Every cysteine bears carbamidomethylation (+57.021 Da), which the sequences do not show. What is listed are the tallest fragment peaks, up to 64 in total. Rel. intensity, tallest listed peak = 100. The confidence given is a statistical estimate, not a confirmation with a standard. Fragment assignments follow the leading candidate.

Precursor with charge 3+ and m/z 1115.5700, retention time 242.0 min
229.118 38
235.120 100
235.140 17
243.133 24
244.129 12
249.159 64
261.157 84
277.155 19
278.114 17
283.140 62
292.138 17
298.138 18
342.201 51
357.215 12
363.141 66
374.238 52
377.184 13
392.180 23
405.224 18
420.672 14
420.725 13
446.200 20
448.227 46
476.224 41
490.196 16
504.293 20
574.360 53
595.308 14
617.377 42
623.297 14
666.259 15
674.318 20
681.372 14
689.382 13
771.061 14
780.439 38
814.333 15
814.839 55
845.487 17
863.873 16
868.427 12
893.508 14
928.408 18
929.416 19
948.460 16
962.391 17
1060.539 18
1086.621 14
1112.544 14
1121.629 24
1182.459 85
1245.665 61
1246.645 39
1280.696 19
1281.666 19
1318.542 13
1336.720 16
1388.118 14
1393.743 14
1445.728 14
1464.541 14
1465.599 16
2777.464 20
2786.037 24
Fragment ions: y2-NH3 = 244.13; a2 = 249.16; y2 = 261.16; b2 = 277.16; int PHG = 292.14; int LLD = 342.20; y3-NH3 = 357.22; y3 = 374.24; int PHGL = 405.22; int PHGLV = 504.29; y5 = 574.36; int PHGLVL = 617.38; b6 = 681.37; y6 = 689.38; b7 = 780.44; b8 = 893.51; y17^2 = 948.46; y9 = 1060.54; y20^2 = 1112.54; b10 = 1121.63; y11 = 1245.67; y13 = 1445.73; y25 = 2777.46
First choice: IYPHGLVLLDLQSYDGDAQ[Deamidated]GKEEIDSILNK [70%]; alternatively IYPHGLVLLDLQ[Deamidated]SYDGDAQGKEEIDSILNK [10%]; alternatively IYPHGLVLLDLQSYDGDAQGKEEIDSILNK isolated at M+1 [10%]
Species: Homo sapiens

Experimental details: Source species: Homo sapiens. Recorded for this sample: material: eutopic endometrial stromal cells; clinical group: control (no endometriosis); method: SILAC spike-in standard, Q Exactive LC-MS/MS. For digestion, trypsin was used. Which fragmentation method? HCD.